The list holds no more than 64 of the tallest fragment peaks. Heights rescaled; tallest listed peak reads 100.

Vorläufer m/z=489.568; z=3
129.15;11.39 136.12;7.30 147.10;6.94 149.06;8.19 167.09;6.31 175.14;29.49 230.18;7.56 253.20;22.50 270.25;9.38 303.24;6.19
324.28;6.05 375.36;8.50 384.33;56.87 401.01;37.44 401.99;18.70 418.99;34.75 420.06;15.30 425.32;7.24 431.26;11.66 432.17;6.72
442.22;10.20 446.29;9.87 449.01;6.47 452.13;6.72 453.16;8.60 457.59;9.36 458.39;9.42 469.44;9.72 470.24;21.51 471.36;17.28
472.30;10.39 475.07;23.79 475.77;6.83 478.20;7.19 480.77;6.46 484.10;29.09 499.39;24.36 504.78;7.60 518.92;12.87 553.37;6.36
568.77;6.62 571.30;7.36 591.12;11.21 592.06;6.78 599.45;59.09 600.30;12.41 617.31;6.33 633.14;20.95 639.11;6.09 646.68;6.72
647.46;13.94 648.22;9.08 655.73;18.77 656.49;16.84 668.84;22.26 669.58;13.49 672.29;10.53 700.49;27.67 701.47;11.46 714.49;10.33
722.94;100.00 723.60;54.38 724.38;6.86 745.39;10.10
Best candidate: LRAETEQGEQQR and a sodium ion in place of a proton (+21.982 Da), position not fixed by the fragments (highly likely, 90%)
Species: Homo sapiens
Measured neutral mass: 1465.682 Da
Peaks accounted for: y10²⁺ 599.45, y6²⁺ 384.33, y1 175.14, b6 700.49, y8²⁺ 499.39, b2-NH3 253.20, b4 470.24, b9²⁺ 518.92, y3 431.26, b6 M+1 701.47, b2 270.25, b5 571.30, y7²⁺ 449.01, b5-H2O 553.37, y2 303.24, b3-NH3 324.28

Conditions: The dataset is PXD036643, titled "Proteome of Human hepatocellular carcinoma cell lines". Sample origin: Homo sapiens. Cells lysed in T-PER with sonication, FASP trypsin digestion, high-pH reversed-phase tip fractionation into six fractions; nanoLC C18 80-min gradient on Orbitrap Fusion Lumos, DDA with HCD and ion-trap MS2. The sample: run type: fraction series; strain: HCCLM3; material: cultured cells; health: hepatocellular carcinoma; medium: DMEM with 10% fetal bovine serum; extract: whole-cell lysate tryptic peptides, high-pH reversed-phase fractionated; fraction: 1. Digestion enzyme: trypsin. The peptide ions were fragmented by HCD. MS2 resolution: low (0.5 m/z tolerance).